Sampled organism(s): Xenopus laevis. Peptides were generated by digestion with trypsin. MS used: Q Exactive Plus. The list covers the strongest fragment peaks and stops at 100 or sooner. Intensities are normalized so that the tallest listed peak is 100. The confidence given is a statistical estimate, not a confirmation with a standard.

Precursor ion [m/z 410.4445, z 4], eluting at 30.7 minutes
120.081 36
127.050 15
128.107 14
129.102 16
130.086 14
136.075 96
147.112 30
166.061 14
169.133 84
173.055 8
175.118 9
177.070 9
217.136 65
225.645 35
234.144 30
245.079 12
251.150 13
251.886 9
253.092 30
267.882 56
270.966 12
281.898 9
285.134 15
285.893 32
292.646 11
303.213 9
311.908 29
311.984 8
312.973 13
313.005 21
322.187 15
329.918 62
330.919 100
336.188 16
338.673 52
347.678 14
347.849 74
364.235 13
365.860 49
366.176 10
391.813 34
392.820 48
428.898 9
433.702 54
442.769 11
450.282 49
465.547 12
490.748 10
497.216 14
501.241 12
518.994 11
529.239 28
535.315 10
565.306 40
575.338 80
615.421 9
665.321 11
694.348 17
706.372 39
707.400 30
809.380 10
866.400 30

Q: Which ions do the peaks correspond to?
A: 147.112 (y1 +K), 303.213 (y2 +R), 450.282 (y3 +F), 225.645 (y3^2+), 565.306 (y4 +D), 694.348 (y5 +E), 347.678 (y5^2+), 809.380 (y6 +D), 866.400 (y7 +G), 433.702 (y7^2+), 465.547 (y11^3+), 497.216 (b4), 129.102 (y1-18), 130.086 (y1-17), 338.673 (y5-18^2+), 217.136 (a2), 366.176 (int. LHD), 529.239 (int. LHDY), 120.081 (imm. F), 136.075 (imm. Y)

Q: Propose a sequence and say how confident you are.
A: MLHDYIGDEDFRK
Conf.: 0.99